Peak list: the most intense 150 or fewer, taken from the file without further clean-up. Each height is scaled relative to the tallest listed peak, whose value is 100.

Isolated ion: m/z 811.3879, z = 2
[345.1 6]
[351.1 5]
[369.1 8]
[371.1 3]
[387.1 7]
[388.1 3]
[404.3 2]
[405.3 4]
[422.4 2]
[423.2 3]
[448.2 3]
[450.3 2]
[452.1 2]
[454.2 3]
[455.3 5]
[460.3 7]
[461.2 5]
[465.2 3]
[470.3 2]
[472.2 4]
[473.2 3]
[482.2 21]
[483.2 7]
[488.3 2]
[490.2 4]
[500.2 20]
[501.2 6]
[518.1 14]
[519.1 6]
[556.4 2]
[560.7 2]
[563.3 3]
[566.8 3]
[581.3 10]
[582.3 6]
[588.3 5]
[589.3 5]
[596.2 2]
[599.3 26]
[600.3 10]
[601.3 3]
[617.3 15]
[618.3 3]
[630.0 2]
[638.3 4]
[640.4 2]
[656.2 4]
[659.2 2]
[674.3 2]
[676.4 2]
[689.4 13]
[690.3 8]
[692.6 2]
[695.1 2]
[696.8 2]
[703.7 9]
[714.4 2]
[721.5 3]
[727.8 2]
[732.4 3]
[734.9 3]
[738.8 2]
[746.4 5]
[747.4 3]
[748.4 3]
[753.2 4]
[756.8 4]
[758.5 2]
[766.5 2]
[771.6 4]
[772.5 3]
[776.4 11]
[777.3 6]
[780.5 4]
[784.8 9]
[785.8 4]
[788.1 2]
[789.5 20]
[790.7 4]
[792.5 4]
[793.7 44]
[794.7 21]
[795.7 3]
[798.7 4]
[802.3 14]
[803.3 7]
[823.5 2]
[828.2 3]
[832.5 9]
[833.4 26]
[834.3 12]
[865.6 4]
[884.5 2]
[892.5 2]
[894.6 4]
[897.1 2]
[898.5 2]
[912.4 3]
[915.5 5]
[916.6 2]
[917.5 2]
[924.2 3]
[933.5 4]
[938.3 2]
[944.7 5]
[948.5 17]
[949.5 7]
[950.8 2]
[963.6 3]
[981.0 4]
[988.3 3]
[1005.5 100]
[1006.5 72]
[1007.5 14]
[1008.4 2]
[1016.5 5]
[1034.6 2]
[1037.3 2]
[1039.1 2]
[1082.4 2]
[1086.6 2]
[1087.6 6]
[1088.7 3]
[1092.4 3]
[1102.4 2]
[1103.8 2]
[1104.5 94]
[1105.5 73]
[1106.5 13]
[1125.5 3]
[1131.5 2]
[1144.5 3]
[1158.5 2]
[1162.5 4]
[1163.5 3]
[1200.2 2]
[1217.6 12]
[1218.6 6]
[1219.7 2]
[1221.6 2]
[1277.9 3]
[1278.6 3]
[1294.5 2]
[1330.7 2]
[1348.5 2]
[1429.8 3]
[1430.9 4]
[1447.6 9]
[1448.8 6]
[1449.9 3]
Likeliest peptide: ESSTIVGDGSTQDAVR
Conf.: 0.99
Alternative assignments: n/a
Mods: none | Molecular formula: C64H108N20O29 | Monoisotopic mass: 1620.7591 Da | Share of listed intensity explained: 60% | Cleavages seen: 12 of 15 | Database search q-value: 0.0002 | Protein's organism: Ceratopteris richardii | Order not fixed by the main ion series: E1-S2, S3-T4, D13-A14
Interpreted peaks:
460.3 → y4
490.2 → a5
500.2 → b5-H2O
501.2 → b5-H2O iso1
518.1 → b5
519.1 → b5 iso1
588.3 → y5
589.3 → a6
599.3 → b6-H2O
600.3 → b6-H2O iso1
617.3 → b6
618.3 → b6 iso1
689.4 → y6
703.7 → y14^2+
776.4 → y7
777.3 → y7 iso1
789.5 → b8
790.7 → b8 iso1
802.3 → precursor-H2O^2+
833.4 → y8
834.3 → y8 iso1
915.5 → b10-H2O
916.6 → b10-H2O iso1
933.5 → b10
948.5 → y9
949.5 → y9 iso1
1005.5 → y10
1006.5 → y10 iso1
1016.5 → b11-H2O
1034.6 → b11
1087.6 → y11-NH3
1088.7 → y11-NH3 iso1
1104.5 → y11
1105.5 → y11 iso1
1144.5 → b12-H2O
1162.5 → b12
1163.5 → b12 iso1
1217.6 → y12
1218.6 → y12 iso1
1330.7 → b14-H2O
1348.5 → b14
1447.6 → b15
1448.8 → b15 iso1

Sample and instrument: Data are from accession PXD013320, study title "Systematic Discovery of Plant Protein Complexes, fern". Sample from Ceratopteris richardii. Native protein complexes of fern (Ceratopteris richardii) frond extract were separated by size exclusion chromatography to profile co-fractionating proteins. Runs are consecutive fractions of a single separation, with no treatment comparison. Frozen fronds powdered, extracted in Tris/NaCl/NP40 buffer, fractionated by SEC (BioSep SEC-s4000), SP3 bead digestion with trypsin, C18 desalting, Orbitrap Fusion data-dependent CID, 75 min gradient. Conditions of this sample: run type: fraction series; material: frond extract; extract: native extract, size exclusion chromatography. Peptides were generated by digestion with trypsin. Acquired on Orbitrap Fusion. Fragments were measured at unit resolution, so match them within 0.5 m/z.